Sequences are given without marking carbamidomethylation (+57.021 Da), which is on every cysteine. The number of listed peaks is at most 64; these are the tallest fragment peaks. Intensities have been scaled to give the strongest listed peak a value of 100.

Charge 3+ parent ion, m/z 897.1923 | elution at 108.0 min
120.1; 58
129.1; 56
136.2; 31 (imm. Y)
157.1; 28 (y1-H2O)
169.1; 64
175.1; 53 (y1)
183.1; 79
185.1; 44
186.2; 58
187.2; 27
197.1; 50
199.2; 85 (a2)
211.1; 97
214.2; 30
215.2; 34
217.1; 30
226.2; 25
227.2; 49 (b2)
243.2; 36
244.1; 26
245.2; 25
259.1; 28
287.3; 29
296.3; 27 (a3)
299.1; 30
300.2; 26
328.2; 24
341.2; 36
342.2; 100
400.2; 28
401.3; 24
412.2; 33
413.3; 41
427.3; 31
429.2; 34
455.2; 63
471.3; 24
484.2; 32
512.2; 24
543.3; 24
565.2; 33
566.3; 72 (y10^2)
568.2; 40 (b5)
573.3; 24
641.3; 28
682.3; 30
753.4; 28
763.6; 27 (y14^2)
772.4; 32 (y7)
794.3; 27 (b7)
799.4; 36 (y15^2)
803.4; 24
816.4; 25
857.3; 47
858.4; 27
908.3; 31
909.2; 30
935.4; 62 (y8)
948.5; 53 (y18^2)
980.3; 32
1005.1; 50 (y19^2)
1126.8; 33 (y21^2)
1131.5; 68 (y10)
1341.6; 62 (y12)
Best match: LIPLMILNALAGKPLPVYGNGQQIR
Posterior probability: 99%
Formula: C124H209N33O31S; Calculated monoisotopic mass: 2688.5513 Da; Intensity explained: 33%; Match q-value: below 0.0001; Measured neutral mass: 2688.555 Da; Stretches of unproven order: P3-L4, N8-L10, G12-K13, P14-L15, P16-V17, G19-I24

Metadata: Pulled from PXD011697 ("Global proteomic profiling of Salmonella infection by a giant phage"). The analysed material came from Salmonella phage SPN3US. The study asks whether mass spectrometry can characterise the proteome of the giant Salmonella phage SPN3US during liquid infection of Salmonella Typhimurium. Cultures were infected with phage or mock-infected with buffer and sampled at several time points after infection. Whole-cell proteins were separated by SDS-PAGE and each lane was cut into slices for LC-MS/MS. Sample conditions: material: cells; medium: M9CA medium with glucose. Proteolysis: trypsin. Instrument of acquisition: Orbitrap Fusion Lumos. Fragments were measured at unit resolution, so match them within 0.5 m/z.